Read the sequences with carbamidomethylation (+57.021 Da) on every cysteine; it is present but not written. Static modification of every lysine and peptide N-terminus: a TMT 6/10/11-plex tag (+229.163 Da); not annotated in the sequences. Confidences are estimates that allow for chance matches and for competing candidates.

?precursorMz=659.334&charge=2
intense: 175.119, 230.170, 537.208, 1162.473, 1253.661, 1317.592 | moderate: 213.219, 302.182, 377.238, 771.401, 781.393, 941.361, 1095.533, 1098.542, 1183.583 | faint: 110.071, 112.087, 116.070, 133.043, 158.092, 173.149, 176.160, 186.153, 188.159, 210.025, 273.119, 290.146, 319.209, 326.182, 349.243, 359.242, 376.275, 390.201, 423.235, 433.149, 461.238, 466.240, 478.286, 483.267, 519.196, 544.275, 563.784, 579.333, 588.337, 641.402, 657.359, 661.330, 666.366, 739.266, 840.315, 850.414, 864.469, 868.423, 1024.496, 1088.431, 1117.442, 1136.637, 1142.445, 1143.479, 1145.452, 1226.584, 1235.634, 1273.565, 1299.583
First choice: CAM[+15.9949]LNPPNR, 90%
Intensity explained: 24%; Bonds covered: 4 of 8; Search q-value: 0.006; Protein match: Elafin (PI3, P19957); Precursor neutral mass: 1316.653 Da
Peak labels: 112.09 (immonium R-NH3), 133.04 (immonium C(cam)), 158.09 (y1-NH3), 175.12 (y1), 230.17 (cleaved tag), 390.20 (b1), 461.24 (b2), 466.24 (y4-NH3), 483.27 (y4), 544.28 (b3-CH4SO), 657.36 (b4-CH4SO), 771.40 (b5-CH4SO), 864.47 (y8-CH4SO)

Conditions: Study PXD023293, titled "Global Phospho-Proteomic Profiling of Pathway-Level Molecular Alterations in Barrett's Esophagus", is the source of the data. Taxonomy: Homo sapiens. Conditions of this sample: material: esophageal biopsy; multiplexed: Barrett's esophagus, paired adjacent normal and non-Barrett's control biopsies. Enzyme: trypsin. The experiment used Q Exactive HF-X as its mass spectrometer. Note that fragments of known charge are reported as if singly charged.